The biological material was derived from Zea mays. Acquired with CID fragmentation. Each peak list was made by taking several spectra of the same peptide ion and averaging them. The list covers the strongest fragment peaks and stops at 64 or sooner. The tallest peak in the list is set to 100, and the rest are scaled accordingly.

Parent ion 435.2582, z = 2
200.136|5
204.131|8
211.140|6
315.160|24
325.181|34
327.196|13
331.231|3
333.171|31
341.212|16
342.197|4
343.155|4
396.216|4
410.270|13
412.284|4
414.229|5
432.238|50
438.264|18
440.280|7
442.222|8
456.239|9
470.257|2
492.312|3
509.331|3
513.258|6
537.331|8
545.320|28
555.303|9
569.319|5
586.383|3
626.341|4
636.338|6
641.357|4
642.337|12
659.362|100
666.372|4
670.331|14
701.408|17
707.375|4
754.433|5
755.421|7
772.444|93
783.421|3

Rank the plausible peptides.
  PLNIVEGK (99%)

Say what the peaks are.
204.131,y2
211.140,b2
315.160,y3-H2O
325.181,b3
327.196,int NIV
333.171,y3
341.212,int LNI
342.197,int IVE
410.270,a4
414.229,y4-H2O
432.238,y4
438.264,b4
440.280,int LNIV
456.239,int NIVE
509.331,a5
537.331,b5
545.320,y5
641.357,y6-H2O
642.337,y6-NH3
659.362,y6
666.372,b6
754.433,y7-H2O
755.421,y7-NH3
772.444,y7

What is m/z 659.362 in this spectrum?
m/z 659.362, ion y6, the last 6 residues (NIVEGK), charge 1+.